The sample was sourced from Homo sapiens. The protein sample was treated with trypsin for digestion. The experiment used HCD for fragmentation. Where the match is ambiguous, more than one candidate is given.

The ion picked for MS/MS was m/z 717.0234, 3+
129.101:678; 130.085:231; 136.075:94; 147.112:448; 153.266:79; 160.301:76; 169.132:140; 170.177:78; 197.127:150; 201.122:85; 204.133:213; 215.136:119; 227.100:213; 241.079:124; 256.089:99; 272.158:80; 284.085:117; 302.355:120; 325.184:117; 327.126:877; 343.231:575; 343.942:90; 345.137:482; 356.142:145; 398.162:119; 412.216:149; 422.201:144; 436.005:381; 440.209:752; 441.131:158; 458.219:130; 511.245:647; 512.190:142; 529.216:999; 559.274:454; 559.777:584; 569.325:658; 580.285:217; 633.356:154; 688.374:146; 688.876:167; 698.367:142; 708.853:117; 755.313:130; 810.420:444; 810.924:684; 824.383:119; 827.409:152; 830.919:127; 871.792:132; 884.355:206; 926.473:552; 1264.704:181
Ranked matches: {"[+42.0106]-GSDLDPEEPIKVEEPEPVK": "90%"}
Monoisotopic mass: 2148.0474 Da; Error: +0.4 ppm; Matched intensity: 38%; Backbone bonds with an ion: 8 of 18; Protein match: SKA complex subunit 1 (SKA1, Q96BD8); Residues: 107-125; Organism: Homo sapiens; Neutral mass: 2148.048 Da; Order not fixed by the main ion series: G1-D5, P6-E8, P9-K11, P15-E16, P17-V18
Peak assignments:
129.10 y1-H2O+
130.09 y1-NH3+
147.11 y1+
284.09 b3-H2O+
343.23 y3+
356.14 internal-PEE
512.19 b5-H2O+
569.33 y5+
688.37 y12-H2O++
688.88 y12-H2O++ 13C
698.37 y6+
810.42 y14++
810.92 y14++ 13C
827.41 y7+
926.47 y8+
1264.70 y11+